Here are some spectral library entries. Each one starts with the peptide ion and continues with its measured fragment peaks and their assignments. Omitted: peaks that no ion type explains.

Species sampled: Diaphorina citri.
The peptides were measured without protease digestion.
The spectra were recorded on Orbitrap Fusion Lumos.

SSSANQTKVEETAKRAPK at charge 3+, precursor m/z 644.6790
129.102 59 = y(1)-H2O
147.076 53 = a(2)
175.071 40 = b(2)
244.092 44 = b(3)-H2O
315.130 19 = b(4)-H2O
386.245 25 = y(7)++
557.642 17 = y(15)+++
586.654 67 = y(16)+++
615.666 33 = y(17)+++
638.673 41 = precursor-H2O+++
639.006 60 = precursor-NH3+++
679.393 48 = y(12)++
734.911 23 = y(13)-NH3++
743.422 34 = y(13)++
791.933 28 = y(14)-NH3++
800.443 85 = y(14)++
835.963 59 = y(15)++
870.965 32 = y(16)-NH3++
879.478 100 = y(16)++
900.524 20 = y(8)
1029.570 25 = y(9)
1128.642 18 = y(10)
Reliability: firm, 99%

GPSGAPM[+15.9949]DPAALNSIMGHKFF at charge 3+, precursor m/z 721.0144
110.072 25 = Imm-H
120.081 95 = Imm-F
127.087 45 = a(2)
155.082 38 = b(2)
185.092 28 = internal PS
213.087 36 = internal DP
242.114 29 = b(3)
313.154 26 = y(2)
342.176 32 = a(5)
352.162 51 = b(5)-H2O
360.120 70 = internal PM[+15.9949]D
370.171 54 = b(5)
441.251 30 = y(3)
454.222 23 = internal MGHK
635.336 38 = y(5)
729.284 27 = b(8)
766.373 61 = y(6)
864.436 40 = y(16)-CH4SO++
896.434 100 = y(16)++
966.490 27 = y(8)
968.412 57 = b(11)
1080.536 43 = y(9)
1432.745 33 = y(13)
Reliability: good, 95%

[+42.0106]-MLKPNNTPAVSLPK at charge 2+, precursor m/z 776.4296
129.102 100 = y(1)-H2O
147.112 5 = y(1)
226.155 9 = y(2)-H2O
244.165 38 = y(2)
427.192 5 = internal PNNT
444.281 5 = y(4)
569.318 6 = y(11)++
633.369 7 = y(12)++
711.440 9 = y(7)
841.431 4 = b(7)
926.522 4 = y(9)
1040.573 4 = y(10)
1137.624 61 = y(11)
Reliability: firm, 99%

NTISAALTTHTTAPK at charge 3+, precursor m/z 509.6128
110.072 23 = Imm-H
129.102 100 = y(1)-H2O
143.082 24 = internal AA
159.077 25 = internal SA
187.144 22 = internal TI-CO
188.103 50 = a(2)
197.129 14 = internal TI-H2O
198.088 25 = b(2)-H2O
201.124 16 = internal IS
215.139 14 = internal TI
216.098 44 = b(2)
226.156 16 = y(2)-H2O
230.114 42 = internal SAA
244.166 54 = y(2)
311.174 19 = b(3)-H2O
315.203 15 = y(3)
343.197 16 = internal ISAA
485.273 21 = y(9)++
517.298 16 = y(5)
520.792 28 = y(10)++
556.310 22 = y(11)++
599.827 50 = y(12)++
654.360 23 = y(6)
656.369 19 = y(13)++
755.406 33 = y(7)
856.455 71 = y(8)
969.537 27 = y(9)
1040.575 18 = y(10)
Reliability: firm, 99%